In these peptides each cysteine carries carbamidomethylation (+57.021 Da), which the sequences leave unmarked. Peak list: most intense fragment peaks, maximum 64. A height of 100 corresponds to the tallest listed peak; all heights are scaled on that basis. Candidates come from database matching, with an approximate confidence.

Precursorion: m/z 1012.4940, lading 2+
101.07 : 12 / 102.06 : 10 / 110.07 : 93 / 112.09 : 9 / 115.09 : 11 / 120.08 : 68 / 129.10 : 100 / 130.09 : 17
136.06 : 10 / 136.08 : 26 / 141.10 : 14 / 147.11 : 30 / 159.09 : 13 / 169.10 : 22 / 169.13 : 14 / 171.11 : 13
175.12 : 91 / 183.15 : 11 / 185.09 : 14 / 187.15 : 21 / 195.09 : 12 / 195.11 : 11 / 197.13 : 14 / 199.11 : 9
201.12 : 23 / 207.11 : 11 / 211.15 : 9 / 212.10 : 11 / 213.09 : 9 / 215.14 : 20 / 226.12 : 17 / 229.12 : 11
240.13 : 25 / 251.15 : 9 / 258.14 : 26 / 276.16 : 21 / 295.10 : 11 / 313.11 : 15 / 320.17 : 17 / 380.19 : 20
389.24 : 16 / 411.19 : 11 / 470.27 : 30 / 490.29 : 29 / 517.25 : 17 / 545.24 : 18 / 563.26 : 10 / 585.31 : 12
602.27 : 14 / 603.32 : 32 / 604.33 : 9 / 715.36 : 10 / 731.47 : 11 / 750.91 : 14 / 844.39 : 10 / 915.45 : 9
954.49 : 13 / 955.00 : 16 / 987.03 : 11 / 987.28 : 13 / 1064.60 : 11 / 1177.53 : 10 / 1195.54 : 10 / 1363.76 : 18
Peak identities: a1 = 102.06, imm(H) = 110.07, imm(F) = 120.08, y1-H2O = 129.10, y1-NH3 = 130.09, y1 = 147.11, y2-H2O = 258.14, y2 = 276.16, b3-H3PO4 = 313.11, y3 = 389.24, y4 = 490.29, b5-H3PO4 = 563.26, y6 = 731.47, y13++ = 750.91, y9 = 1064.60, b11-H3PO4 = 1195.54, y12 = 1363.76
Putative IDs:
1) ENS[Phospho]LHGLEAFDKLTLEK: almost certain, 99%
Modifications: phosphorylation on S3
Precursor error: +3.5 ppm
Intensity explained: 40%
From protein: MAP kinase kinase (mek-1, Q7RYZ6)
Organism: Neurospora crassa
Precursor neutral mass: 2022.973 Da
Residues whose order the peaks leave open: E1-L4, G6-E8, A9-D11, K12-L13

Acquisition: Taxon: Neurospora crassa. Mycelia lysed, reduced, alkylated, trypsin digested, C18 desalted; 200 µg peptides enriched for phosphopeptides by Fe3+-NTA IMAC; label-free LC-MS/MS on Q Exactive (HF) for global and phospho-proteome. Proteins were subjected to digestion with trypsin.